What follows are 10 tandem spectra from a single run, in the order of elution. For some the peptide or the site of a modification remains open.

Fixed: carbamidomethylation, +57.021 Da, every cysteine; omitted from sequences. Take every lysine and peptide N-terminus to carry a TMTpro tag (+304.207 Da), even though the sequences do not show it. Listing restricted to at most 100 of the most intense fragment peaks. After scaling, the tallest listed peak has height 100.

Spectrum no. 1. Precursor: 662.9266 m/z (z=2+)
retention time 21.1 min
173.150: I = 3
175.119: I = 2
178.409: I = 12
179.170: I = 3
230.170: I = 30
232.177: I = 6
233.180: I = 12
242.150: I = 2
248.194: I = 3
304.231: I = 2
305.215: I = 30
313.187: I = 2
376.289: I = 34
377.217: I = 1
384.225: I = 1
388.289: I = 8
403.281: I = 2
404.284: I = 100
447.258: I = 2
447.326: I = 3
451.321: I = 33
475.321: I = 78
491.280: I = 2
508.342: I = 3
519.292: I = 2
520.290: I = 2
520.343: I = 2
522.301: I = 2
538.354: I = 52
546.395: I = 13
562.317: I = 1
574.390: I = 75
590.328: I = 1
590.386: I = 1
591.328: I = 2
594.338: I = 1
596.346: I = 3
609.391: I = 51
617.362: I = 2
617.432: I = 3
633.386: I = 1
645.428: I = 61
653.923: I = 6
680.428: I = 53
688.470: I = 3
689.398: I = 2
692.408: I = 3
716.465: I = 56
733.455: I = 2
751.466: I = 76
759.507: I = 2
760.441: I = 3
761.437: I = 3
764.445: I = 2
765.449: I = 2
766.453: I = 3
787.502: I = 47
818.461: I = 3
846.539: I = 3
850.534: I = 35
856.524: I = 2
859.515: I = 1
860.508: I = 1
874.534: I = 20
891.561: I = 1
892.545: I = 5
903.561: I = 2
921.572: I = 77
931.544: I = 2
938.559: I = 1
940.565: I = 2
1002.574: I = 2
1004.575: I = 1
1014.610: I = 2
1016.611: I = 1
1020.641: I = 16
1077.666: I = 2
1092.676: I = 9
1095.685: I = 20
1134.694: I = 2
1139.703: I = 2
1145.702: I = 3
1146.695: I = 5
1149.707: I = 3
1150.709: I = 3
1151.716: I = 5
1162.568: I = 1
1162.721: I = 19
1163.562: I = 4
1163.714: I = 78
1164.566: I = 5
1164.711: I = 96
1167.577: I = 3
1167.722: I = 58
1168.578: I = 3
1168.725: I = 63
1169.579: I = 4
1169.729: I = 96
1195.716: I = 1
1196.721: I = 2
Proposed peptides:
- VAVAAASK 99%
Fragment assignments:
451.32 y(1)
538.35 y(2)
609.39 y(3)
680.43 y(4)
751.47 y(5)
850.53 y(6)
921.57 y(7)
404.28 b(1)
475.32 b(2)
574.39 b(3)
645.43 b(4)
716.47 b(5)
787.50 b(6)
874.53 b(7)
520.34 y(2)-H2O
733.46 y(5)-H2O
903.56 y(7)-H2O
856.52 b(7)-H2O
376.29 a(1)
447.33 a(2)
546.40 a(3)
617.43 a(4)
688.47 a(5)
759.51 a(6)
846.54 a(7)
653.92 precursor-H2O++
242.15 int AVA
313.19 int AVAA
305.22 cleaved tag

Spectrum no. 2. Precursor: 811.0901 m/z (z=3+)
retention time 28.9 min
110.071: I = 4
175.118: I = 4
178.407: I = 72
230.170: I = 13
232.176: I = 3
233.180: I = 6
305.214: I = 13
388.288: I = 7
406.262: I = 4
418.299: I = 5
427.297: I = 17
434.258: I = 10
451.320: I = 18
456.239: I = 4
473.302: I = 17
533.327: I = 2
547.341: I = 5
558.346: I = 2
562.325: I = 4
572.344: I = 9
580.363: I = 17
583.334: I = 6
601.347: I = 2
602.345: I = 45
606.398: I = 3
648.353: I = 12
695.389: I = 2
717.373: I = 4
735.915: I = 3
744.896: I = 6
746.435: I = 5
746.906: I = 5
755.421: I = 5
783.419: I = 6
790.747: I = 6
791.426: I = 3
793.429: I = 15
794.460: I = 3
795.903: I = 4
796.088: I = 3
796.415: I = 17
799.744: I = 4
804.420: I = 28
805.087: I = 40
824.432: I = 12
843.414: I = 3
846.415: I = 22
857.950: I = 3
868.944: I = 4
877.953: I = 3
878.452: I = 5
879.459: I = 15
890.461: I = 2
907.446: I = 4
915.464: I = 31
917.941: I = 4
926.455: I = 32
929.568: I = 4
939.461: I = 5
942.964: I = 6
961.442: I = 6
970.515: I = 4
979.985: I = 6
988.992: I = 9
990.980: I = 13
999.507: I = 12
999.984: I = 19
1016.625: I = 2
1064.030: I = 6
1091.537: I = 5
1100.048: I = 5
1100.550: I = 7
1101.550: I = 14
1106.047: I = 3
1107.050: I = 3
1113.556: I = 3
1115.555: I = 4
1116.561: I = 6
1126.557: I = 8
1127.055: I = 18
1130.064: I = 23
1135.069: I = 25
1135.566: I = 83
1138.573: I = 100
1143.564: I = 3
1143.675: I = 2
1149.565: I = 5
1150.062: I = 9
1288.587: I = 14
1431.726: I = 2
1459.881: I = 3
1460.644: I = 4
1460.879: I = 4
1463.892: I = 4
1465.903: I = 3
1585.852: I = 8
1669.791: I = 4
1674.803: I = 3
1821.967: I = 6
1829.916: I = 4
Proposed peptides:
- ELAQIAGRPTEDEDEK and a sodium ion in place of a proton (+21.982 Da), position not fixed by the fragments 90%
Fragment assignments:
451.32 y(1)
602.35 y(2)
717.37 y(3)
846.42 y(4)
961.44 y(5)
1288.59 y(8)
843.41 y(12)++
907.45 y(13)++
942.96 y(14)++
999.51 y(15)++
434.26 b(1)
547.34 b(2)
746.44 b(4)
1143.68 b(8)
572.34 b(8)++
735.92 b(11)++
1585.85 b(12)
793.43 b(12)++
857.95 b(13)++
1829.92 b(14)
915.46 b(14)++
990.98 b(15)++
406.26 a(1)
805.09 precursor-H2O+++
305.21 cleaved tag

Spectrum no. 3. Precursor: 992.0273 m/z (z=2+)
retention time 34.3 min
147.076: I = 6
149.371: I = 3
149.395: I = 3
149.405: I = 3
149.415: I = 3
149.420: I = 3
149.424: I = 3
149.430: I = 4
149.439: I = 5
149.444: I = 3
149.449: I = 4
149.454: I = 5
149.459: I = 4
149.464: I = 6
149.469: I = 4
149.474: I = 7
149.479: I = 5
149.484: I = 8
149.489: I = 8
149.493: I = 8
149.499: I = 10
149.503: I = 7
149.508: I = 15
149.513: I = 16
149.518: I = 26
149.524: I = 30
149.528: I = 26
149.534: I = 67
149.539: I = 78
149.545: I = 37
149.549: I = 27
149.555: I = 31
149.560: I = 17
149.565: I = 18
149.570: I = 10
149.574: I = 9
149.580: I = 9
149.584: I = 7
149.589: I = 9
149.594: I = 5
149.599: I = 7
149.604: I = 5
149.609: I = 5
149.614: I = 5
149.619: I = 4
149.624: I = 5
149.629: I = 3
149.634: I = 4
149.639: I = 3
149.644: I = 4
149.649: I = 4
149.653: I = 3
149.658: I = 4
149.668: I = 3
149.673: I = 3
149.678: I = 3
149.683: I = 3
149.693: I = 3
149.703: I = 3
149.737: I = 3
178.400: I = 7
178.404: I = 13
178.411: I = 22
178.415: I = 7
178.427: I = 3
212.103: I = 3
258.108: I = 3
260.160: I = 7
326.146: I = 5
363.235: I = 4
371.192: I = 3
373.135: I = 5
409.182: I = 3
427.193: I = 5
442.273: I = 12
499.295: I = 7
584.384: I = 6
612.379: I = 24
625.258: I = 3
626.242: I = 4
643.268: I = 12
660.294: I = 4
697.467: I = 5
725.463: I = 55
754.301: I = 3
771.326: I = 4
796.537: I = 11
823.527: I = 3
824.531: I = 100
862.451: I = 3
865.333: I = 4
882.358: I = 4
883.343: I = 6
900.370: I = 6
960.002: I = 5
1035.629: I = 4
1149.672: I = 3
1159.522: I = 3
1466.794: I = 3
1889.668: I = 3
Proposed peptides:
- HGLLVPNNTTDQELQ 99%
Fragment assignments:
147.08 y(1)
260.16 y(2)
1159.52 y(10)
442.27 b(1)
499.30 b(2)
612.38 b(3)
725.46 b(4)
824.53 b(5)
1035.63 b(7)
1149.67 b(8)
1466.79 b(11)
862.45 b(13)++
371.19 y(3)-H2O
584.38 a(3)
697.47 a(4)
796.54 a(5)
326.15 int PNN
373.14 int DQE
427.19 int PNNT
643.27 int PNNTTD

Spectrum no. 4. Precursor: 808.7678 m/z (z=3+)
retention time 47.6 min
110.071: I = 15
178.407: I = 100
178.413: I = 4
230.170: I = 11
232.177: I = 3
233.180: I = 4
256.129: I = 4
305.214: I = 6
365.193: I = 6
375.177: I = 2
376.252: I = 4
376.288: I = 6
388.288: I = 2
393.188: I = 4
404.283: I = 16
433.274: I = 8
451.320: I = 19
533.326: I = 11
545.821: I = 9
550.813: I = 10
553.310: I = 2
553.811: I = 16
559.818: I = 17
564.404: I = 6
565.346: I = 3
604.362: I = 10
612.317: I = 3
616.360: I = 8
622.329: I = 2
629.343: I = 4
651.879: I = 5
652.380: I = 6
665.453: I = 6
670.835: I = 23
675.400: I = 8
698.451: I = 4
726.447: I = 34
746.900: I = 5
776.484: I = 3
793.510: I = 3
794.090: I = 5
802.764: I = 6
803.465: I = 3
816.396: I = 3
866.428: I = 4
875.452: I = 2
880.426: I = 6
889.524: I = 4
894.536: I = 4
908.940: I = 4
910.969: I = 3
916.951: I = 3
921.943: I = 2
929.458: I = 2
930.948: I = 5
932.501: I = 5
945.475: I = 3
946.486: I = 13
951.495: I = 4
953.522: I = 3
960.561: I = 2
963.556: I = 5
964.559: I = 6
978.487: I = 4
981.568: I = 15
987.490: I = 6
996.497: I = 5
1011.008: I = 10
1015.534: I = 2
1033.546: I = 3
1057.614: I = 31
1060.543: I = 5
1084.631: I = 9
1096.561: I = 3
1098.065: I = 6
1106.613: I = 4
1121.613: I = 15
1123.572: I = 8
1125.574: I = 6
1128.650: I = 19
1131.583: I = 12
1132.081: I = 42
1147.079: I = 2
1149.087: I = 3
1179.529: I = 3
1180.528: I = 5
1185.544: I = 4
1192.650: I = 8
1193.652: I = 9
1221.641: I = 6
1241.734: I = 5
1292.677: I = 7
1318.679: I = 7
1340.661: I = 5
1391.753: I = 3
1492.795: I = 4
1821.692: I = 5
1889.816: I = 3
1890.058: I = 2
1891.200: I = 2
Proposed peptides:
- VEAAQETVADYQQTIK with a sodium ion in place of a proton (+21.982 Da) (unlocalised) 90%
Fragment assignments:
451.32 y(1)
564.40 y(2)
665.45 y(3)
793.51 y(4)
1084.63 y(6)
1221.64 y(7)
1292.68 y(8)
1391.75 y(9)
1492.80 y(10)
746.90 y(10)++
875.45 y(12)++
910.97 y(13)++
946.49 y(14)++
1011.01 y(15)++
404.28 b(1)
533.33 b(2)
604.36 b(3)
675.40 b(4)
803.47 b(5)
932.50 b(6)
1033.55 b(7)
1340.66 b(10)
776.48 y(4)-NH3
1015.53 b(7)-H2O
376.29 a(1)
802.76 precursor-H2O+++
305.21 cleaved tag

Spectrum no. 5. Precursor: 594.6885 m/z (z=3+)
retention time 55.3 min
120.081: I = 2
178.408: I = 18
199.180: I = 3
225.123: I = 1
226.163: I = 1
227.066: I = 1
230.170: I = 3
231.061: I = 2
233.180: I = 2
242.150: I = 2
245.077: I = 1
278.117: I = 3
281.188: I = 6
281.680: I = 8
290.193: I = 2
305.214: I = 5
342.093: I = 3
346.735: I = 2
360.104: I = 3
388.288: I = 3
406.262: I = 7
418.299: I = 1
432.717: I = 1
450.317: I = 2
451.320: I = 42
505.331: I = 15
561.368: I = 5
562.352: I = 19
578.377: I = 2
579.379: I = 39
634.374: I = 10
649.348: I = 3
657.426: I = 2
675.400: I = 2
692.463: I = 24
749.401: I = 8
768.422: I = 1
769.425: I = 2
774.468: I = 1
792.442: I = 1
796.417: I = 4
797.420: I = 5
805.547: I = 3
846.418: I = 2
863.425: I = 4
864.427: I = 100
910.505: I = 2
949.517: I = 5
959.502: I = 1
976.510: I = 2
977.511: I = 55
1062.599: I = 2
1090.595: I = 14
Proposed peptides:
- TVEDDLLLQK 99%
Fragment assignments:
451.32 y(1)
226.16 y(1)++
579.38 y(2)
290.19 y(2)++
692.46 y(3)
346.74 y(3)++
805.55 y(4)
406.26 b(1)
505.33 b(2)
634.37 b(3)
749.40 b(4)
864.43 b(5)
977.51 b(6)
1090.60 b(7)
561.37 y(2)-H2O
562.35 y(2)-NH3
281.68 y(2)-NH3++
846.42 b(5)-H2O
959.50 b(6)-H2O
949.52 a(6)
1062.60 a(7)
227.07 int ED-H2O
231.06 int DD
242.15 int LQ
245.08 int ED
342.09 int EDD-H2O
360.10 int EDD
305.21 cleaved tag

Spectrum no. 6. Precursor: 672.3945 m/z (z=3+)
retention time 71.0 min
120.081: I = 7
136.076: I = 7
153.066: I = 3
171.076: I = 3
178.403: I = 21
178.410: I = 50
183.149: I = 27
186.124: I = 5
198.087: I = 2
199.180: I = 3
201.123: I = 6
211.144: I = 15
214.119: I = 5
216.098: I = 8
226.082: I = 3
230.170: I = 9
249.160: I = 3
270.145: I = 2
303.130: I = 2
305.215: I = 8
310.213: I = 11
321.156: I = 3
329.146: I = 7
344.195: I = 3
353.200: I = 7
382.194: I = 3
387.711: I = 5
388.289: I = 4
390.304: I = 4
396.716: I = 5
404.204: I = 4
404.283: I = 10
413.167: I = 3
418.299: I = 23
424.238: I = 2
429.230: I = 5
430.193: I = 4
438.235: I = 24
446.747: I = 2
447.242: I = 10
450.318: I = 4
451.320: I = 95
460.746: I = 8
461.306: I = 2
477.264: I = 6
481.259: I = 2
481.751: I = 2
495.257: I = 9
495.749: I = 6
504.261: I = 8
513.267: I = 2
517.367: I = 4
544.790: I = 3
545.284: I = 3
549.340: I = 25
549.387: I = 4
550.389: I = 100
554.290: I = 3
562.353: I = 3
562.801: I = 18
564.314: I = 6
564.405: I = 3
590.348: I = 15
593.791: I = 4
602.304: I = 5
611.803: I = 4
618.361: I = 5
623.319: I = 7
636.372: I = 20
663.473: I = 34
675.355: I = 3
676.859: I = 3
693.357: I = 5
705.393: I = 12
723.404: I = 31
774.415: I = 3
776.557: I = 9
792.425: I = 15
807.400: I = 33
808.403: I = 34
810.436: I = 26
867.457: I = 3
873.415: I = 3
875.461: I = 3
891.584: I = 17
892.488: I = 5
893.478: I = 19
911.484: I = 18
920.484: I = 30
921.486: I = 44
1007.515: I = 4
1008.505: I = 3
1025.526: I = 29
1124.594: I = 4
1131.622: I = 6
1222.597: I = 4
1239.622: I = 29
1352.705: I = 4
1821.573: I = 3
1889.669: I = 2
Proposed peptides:
- IMSSSTNVDLLVK 99%
Fragment assignments:
451.32 y(1)
550.39 y(2)
663.47 y(3)
776.56 y(4)
891.58 y(5)
418.30 b(1)
549.34 b(2)
636.37 b(3)
723.40 b(4)
810.44 b(5)
911.48 b(6)
1025.53 b(7)
1124.59 b(8)
1239.62 b(9)
1352.71 b(10)
618.36 b(3)-H2O
705.39 b(4)-H2O
792.43 b(5)-H2O
893.48 b(6)-H2O
1007.52 b(7)-H2O
1008.51 b(7)-NH3
1222.60 b(9)-NH3
390.30 a(1)
186.12 int NV-CO
198.09 int TN-H2O
214.12 int NV
216.10 int TN
303.13 int STN
329.15 int NVD
430.19 int TNVD
305.22 cleaved tag

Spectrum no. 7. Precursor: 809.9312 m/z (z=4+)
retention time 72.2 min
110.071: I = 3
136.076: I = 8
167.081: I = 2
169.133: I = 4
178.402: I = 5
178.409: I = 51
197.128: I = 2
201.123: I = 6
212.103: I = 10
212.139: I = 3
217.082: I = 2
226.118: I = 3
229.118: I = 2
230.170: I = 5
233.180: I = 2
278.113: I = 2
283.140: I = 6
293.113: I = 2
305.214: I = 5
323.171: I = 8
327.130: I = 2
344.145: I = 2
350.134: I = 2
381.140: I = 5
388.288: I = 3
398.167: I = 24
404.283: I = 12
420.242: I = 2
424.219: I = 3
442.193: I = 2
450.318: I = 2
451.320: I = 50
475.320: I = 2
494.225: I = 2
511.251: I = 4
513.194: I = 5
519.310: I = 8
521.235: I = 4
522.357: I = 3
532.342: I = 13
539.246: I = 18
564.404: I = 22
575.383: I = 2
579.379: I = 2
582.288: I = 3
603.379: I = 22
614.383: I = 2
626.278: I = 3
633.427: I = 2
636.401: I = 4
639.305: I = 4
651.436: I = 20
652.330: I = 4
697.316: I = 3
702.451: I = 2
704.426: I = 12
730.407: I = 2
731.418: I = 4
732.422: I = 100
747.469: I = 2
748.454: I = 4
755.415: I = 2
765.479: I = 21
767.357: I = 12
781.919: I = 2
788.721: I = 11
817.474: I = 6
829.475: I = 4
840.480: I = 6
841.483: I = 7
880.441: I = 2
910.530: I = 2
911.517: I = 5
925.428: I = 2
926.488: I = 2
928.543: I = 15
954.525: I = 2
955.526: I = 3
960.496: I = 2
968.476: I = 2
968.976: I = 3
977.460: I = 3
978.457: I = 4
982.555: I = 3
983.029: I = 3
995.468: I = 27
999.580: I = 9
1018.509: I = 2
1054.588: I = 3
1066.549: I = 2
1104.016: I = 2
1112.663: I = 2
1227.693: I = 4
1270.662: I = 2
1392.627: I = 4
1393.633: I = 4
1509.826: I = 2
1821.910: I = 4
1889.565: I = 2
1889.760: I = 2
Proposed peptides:
- VQAEPPQTDIDLDPNADLAYNSLK at M+1 99%
Fragment assignments:
451.32 y(1)
564.40 y(2)
651.44 y(3)
765.48 y(4)
928.54 y(5)
999.58 y(6)
1112.66 y(7)
1227.69 y(8)
1509.83 y(11)
755.42 y(11)++
404.28 b(1)
532.34 b(2)
603.38 b(3)
732.42 b(4)
829.48 b(5)
1054.59 b(7)
1270.66 b(9)
633.43 y(3)-H2O
747.47 y(4)-H2O
748.45 y(4)-NH3
910.53 y(5)-H2O
911.52 y(5)-NH3
982.56 y(6)-NH3
575.38 a(3)
704.43 a(4)
201.12 int SL
212.10 int PN
217.08 int TD
226.12 int PQ
229.12 int DI
278.11 int YN
283.14 int PNA
323.17 int PPQ
327.13 int DPN
344.15 int DID
398.17 int DPNA
424.22 int PPQT
442.19 int PQTD
511.25 int PNADL
539.25 int PPQTD
582.29 int PNADLA
652.33 int PPQTDI
136.08 Y immonium
305.21 cleaved tag

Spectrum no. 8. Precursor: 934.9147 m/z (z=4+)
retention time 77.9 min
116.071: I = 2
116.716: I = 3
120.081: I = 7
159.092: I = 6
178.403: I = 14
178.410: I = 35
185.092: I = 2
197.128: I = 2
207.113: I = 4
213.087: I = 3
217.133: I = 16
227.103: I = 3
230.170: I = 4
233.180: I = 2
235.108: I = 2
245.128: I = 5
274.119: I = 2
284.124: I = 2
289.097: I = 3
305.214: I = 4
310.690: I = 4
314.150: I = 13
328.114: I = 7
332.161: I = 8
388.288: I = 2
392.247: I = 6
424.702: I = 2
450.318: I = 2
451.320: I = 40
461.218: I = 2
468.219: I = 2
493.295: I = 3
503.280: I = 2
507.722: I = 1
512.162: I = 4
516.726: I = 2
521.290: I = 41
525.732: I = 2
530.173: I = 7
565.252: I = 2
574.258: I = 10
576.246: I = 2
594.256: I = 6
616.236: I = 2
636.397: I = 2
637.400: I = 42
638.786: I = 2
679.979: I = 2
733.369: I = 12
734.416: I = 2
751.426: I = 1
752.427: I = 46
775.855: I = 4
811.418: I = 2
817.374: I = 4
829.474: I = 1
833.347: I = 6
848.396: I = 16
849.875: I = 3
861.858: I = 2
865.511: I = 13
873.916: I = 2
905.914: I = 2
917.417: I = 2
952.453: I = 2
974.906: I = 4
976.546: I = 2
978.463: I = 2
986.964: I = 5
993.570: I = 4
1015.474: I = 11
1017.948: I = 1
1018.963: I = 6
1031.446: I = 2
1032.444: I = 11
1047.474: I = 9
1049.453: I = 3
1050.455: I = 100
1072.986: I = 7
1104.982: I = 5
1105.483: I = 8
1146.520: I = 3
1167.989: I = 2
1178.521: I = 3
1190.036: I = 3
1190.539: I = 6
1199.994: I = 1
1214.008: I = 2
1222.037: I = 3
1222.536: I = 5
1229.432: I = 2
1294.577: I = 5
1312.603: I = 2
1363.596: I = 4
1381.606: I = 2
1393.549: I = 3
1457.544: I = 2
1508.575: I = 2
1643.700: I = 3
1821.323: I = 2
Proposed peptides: unknown

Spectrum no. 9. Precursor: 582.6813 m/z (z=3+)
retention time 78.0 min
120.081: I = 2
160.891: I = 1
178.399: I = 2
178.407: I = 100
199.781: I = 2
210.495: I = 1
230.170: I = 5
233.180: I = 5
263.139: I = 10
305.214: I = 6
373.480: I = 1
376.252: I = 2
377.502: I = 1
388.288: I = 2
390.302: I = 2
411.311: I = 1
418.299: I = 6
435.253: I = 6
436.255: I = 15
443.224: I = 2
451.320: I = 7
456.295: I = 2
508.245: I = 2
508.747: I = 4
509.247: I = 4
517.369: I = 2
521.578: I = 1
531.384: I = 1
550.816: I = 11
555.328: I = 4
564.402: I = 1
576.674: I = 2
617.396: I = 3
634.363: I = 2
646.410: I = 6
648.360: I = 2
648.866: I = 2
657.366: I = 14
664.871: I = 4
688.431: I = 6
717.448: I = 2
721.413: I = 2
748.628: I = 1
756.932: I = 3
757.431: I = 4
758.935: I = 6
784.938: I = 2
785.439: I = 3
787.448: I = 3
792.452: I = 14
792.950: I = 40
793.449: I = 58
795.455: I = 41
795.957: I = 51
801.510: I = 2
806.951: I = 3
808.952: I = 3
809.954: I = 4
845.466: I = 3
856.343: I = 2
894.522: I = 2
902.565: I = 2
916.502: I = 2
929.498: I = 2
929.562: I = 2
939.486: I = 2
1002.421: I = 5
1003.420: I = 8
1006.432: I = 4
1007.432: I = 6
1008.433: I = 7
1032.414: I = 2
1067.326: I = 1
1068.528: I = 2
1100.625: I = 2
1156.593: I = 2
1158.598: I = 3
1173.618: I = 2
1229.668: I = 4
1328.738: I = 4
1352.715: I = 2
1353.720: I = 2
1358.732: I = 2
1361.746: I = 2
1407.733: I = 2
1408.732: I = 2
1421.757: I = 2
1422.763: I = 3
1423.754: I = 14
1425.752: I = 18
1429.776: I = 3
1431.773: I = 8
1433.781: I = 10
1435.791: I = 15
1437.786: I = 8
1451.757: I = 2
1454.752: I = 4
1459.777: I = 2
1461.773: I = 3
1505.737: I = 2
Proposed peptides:
- LVEALAAATEK, carrying a sodium ion in place of a proton (+21.982 Da) at an undetermined site 40%
Fragment assignments:
451.32 y(1)
845.47 y(5)
916.50 y(6)
1100.63 y(8)
550.82 y(8)++
1229.67 y(9)
1328.74 y(10)
664.87 y(10)++
418.30 b(1)
517.37 b(2)
646.41 b(3)
717.45 b(4)
390.30 a(1)
576.67 precursor-H2O+++
305.21 cleaved tag

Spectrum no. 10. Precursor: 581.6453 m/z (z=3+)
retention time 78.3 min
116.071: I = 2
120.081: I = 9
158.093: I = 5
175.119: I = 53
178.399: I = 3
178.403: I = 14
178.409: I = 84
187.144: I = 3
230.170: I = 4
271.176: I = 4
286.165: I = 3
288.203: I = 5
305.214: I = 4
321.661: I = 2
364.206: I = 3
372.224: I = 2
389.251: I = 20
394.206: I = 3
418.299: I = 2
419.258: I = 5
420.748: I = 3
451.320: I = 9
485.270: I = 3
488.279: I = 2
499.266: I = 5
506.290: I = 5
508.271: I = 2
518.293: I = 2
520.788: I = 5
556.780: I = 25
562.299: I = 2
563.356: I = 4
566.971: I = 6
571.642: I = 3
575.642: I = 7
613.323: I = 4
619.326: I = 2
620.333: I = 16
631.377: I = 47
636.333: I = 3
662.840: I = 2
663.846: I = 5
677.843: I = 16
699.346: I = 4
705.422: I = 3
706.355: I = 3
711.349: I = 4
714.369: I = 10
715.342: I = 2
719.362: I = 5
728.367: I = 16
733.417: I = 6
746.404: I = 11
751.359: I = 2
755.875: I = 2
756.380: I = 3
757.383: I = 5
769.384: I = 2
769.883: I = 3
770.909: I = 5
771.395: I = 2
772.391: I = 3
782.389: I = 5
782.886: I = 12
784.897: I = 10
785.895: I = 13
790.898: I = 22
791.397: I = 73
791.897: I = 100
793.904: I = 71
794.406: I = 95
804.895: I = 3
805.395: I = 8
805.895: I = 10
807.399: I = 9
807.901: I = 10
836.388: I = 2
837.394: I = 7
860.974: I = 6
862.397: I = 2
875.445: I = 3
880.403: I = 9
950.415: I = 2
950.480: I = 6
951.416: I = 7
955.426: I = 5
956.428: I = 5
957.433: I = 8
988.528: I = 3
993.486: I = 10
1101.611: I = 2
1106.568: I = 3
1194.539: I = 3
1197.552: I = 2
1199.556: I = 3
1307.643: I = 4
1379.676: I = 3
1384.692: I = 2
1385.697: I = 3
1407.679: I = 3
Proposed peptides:
- NSNILEDLETLR with a sodium ion in place of a proton (+21.982 Da); the site is not settled 90%
Fragment assignments:
175.12 y(1)
288.20 y(2)
389.25 y(3)
518.29 y(4)
631.38 y(5)
746.40 y(6)
562.30 y(9)++
619.33 y(10)++
662.84 y(11)++
419.26 b(1)
506.29 b(2)
620.33 b(3)
733.42 b(4)
158.09 y(1)-NH3
271.18 y(2)-NH3
372.22 y(3)-NH3
880.40 y(7)-NH3
993.49 y(8)-NH3
1106.57 y(9)-NH3
1307.64 y(11)-NH3
488.28 b(2)-H2O
705.42 a(4)
575.64 precursor-H2O+++
305.21 cleaved tag

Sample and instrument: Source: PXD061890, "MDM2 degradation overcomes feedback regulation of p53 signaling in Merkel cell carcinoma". This one is from Homo sapiens. Protease: trypsin. Mass spectrometer Orbitrap Fusion Lumos, fragmentation HCD.